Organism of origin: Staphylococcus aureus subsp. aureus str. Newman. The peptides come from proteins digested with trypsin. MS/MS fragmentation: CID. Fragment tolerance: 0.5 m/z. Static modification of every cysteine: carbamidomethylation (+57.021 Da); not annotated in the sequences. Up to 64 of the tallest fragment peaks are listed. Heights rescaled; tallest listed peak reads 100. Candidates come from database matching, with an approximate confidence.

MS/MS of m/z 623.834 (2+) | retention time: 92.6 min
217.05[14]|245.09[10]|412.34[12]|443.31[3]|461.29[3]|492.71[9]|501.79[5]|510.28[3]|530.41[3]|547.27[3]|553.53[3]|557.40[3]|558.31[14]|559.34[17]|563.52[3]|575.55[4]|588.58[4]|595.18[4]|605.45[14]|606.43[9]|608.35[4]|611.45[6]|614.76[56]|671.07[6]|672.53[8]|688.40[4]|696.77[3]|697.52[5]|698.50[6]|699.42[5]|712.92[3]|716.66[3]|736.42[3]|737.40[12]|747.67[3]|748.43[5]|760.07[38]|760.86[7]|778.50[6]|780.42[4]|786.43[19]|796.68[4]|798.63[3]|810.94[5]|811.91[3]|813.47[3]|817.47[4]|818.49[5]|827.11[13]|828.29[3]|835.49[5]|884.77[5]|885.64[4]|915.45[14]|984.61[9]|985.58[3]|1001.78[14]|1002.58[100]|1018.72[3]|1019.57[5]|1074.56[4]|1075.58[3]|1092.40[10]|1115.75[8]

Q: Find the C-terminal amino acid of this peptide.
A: Lysine, i.e. K.

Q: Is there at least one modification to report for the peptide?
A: Yes, namely a heavy SILAC label on K11.

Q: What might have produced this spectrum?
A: MLSENLFSAVK[Label:13C(6)15N(2)], almost certain, 99%

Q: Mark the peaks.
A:
  1002.58 y9
  614.76 precursor-H2O++
  786.43 y7
  559.34 y5
  217.05 a2
  558.31 b5-NH3 or y10++
  915.45 y8
  412.34 y4
  245.09 b2
  1092.40 b10
  984.61 y9-H2O
  1115.75 y10
  672.53 y6
  818.49 b7-NH3
  835.49 b7
  501.79 y9++
  1074.56 b10-H2O
  817.47 b7-H2O
  688.40 b6
  461.29 b4
  443.31 b4-H2O